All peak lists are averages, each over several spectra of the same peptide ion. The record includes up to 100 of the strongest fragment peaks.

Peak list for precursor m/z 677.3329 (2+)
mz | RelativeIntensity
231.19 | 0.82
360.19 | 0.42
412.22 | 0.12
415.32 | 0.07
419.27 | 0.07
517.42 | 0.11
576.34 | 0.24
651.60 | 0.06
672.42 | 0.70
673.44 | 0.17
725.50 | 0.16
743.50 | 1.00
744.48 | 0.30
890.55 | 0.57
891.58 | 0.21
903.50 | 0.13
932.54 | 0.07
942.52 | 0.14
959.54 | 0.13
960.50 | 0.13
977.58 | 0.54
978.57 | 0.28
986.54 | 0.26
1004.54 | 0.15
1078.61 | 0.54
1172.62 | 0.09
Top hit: QFTSFAHTTWK
Match probability: 0.99
Modifications: none
Calculated monoisotopic mass: 1352.6513 Da
Intensity explained: 74%
Order not shown by the fragments: Q1-F2, H7-K11
Peak labels: y5 at 672.42; y6 at 743.50; y7 at 890.55; y8 at 977.58; y9 at 1078.61; y4-H2O at 517.42; y6-H2O at 725.50; y8-H2O at 959.54; y8-NH3 at 960.50; b3-NH3 at 360.19; b8-NH3 at 903.50; b9-NH3 at 1004.54; y5 iso1 at 673.44; y6 iso1 at 744.48; y7 iso1 at 891.58; y8 iso1 at 978.57

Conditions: Sample organism: Zea mays. Precursor fragmentation: HCD. Low-resolution MS/MS; allow 0.5 m/z on fragment masses.